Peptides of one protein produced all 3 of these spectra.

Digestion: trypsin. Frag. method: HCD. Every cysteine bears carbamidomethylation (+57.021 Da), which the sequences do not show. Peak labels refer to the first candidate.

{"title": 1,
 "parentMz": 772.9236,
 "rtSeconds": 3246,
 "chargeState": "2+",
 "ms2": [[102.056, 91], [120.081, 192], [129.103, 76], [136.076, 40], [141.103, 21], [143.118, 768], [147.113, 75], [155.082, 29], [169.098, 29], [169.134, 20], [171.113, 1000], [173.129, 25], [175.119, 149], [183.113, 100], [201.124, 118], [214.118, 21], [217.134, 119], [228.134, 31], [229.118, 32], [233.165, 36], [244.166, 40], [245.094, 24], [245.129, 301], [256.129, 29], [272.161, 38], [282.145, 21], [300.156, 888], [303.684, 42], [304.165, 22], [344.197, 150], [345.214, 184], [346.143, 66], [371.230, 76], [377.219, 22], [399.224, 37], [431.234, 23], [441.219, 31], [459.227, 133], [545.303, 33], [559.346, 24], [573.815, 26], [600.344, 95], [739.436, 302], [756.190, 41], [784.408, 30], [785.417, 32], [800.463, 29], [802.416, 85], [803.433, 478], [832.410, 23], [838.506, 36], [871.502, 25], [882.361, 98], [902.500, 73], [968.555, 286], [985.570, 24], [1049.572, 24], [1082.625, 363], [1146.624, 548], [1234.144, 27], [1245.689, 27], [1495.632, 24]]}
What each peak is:
102.056: imm E
120.081: imm F
129.103: y1-H2O
143.118: a2
147.113: y1
171.113: b2
201.124: int. EV-CO
217.134: int. PF-CO
229.118: int. EV
245.094: int. PM(+15.99)
245.129: int. PF
272.161: a3
282.145: b3-H2O
300.156: b3
344.197: int. VPF
345.214: y3
346.143: int. PM(+15.99)T
371.230: a4
399.224: b4
459.227: int. PM(+15.99)TL
559.346: y5
573.815: y10 2+
739.436: y7-CH4SO
785.417: y7-H2O
803.433: y7
838.506: y8-CH4SO
902.500: y8
985.570: y9-CH4SO
1049.572: y9
1082.625: y10-CH4SO
1146.624: y10
1245.689: y11
Peptide candidates:
1. GLEVPFVPM(+15.99)TLPTK 99%
Further peaks fit a co-eluting peptide: SPAASSFGSPGFSGLPASLATGPVR, charge 3, m/z 773.40; its peaks: y1 175.119, b3 256.129, y6 600.344, y8 800.463, y9 871.502, y10 968.555

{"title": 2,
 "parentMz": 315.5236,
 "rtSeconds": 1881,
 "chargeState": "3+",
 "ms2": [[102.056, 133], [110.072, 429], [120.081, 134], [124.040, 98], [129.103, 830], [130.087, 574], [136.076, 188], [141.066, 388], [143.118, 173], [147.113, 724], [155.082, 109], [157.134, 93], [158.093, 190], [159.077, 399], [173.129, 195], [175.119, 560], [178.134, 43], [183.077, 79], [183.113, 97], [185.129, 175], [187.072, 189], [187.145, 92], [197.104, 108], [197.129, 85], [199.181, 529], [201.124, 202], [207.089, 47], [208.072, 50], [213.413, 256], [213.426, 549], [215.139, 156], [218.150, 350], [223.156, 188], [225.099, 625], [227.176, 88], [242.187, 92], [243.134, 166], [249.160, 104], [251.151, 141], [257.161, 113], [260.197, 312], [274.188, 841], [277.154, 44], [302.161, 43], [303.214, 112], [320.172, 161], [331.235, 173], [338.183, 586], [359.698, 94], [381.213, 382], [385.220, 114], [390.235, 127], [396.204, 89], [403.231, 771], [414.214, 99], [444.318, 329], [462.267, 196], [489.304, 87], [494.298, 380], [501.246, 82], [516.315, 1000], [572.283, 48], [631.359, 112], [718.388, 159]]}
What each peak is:
110.072: imm H
129.103: y1-H2O
130.087: y1-NH3
136.076: imm Y
147.113: y1
199.181: a2
201.124: y2-NH3
218.150: y2
227.176: b2
320.172: int. LSH-H2O
338.183: int. LSH
359.698: y6 2+
381.213: y3
414.214: int. HIY
494.298: y4
501.246: int. SHIY
631.359: y5
718.388: y6
Peptide candidates:
1. ILSHIYAK 99%

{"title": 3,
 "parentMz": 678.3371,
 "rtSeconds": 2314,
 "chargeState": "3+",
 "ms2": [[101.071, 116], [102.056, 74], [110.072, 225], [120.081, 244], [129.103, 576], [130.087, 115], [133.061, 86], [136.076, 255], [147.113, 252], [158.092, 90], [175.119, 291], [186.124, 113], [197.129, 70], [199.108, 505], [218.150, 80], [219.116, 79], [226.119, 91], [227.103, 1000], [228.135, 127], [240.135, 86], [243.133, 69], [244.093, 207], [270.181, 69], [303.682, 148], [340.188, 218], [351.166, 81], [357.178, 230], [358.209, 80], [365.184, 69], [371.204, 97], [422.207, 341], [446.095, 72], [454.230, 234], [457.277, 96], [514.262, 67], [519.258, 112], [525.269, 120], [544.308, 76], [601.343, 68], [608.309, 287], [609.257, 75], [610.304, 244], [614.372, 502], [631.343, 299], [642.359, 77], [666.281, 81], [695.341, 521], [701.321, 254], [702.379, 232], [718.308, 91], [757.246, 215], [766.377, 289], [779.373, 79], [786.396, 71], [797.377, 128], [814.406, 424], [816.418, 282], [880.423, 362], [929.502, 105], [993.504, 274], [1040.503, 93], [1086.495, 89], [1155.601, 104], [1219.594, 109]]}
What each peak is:
101.071: imm Q
102.056: imm E
129.103: y1-H2O
130.087: y1-NH3
147.113: y1
218.150: y2
340.188: int. IPE
351.166: b7 2+
357.178: int. ELN
358.209: y4-CH4SO
365.184: y3
422.207: y4
454.230: int. PELN
457.277: y5-CH4SO
525.269: int. PELNA
544.308: y6-CH4SO
608.309: y6
610.304: y12 2+
631.343: y7-CH4SO
695.341: y7
701.321: b7
702.379: y8-CH4SO
766.377: y8
797.377: b8-NH3
814.406: b8
816.418: y9-CH4SO
880.423: y9
929.502: y10-CH4SO
993.504: y10
1040.503: b10
1155.601: y12-CH4SO
1219.594: y12
Peptide candidates:
1. GDKTNQGIPELNASSVGM(+15.99)AK 99%

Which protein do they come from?
Phosphorylase b kinase regulatory subunit alpha, liver isoform (PHKA2, P46019, Homo sapiens).

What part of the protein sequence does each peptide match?
GDKTNQGIPELNASSVGMAK (187-206), ILSHIYAK (478-485), GLEVPFVPMTLPTK (708-721).

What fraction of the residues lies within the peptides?
3% of the protein: 42 of 1235 residues.